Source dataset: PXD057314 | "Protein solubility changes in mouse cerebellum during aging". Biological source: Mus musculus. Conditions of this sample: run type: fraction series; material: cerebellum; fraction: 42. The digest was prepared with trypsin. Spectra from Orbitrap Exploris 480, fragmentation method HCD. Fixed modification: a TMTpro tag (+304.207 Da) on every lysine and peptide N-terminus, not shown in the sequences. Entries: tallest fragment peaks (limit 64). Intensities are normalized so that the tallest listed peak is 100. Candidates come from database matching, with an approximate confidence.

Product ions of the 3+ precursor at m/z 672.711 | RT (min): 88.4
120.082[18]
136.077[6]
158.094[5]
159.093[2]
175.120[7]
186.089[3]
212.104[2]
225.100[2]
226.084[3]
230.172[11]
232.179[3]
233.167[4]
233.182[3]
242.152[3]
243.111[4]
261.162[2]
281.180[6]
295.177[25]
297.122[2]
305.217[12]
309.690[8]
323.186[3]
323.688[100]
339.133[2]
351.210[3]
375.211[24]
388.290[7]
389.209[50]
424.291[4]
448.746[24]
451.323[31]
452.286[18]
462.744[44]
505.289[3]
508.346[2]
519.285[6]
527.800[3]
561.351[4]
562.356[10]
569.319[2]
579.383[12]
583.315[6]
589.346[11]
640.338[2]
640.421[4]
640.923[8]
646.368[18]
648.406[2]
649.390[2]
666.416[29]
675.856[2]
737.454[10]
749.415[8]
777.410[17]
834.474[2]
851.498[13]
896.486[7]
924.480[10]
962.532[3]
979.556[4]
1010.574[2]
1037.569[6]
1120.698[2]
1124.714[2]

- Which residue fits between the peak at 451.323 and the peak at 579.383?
  Subtraction gives 128.060, which matches the residue mass of glutamine (Q) (128.059).

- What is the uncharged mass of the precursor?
  With 1.00728 as the proton mass, (m/z − 1.00728) × 3 = 2015.111 Da.

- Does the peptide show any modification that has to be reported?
  No.

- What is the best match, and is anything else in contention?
  1. FHGMFLQNASQK - high

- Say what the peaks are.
  b3++ (323.688), b4++ (389.209), b5++ (462.744), y1 (451.323), y3 (666.416), b2++ (295.177), Imm-F (120.082), b1 (452.286), b3 (646.368), b4 (777.410), y5 (851.498), cleaved tag (305.217), y2 (579.383), b2 (589.346), y4 (737.454), y2-NH3 (562.356), b5 (924.480), a4 (749.415), a5 (896.486), b7++ (583.315), b6++ (519.285), b6 (1037.569), int(NA-CO) (158.094), a1 (424.291), y6 (979.556), a2 (561.351), int(FL-CO) (233.167), int(QN) (243.111), y6-NH3 (962.532), int(LQ) (242.152), int(NA) (186.089), b9++ (675.856), b8++ (640.338), y3-H2O (648.406), y5-NH3 (834.474), y3-NH3 (649.390), int(FL) (261.162)

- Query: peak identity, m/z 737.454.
  Ion y4 is the peak at m/z 737.454: the last 4 residues (ASQK), charge 1+.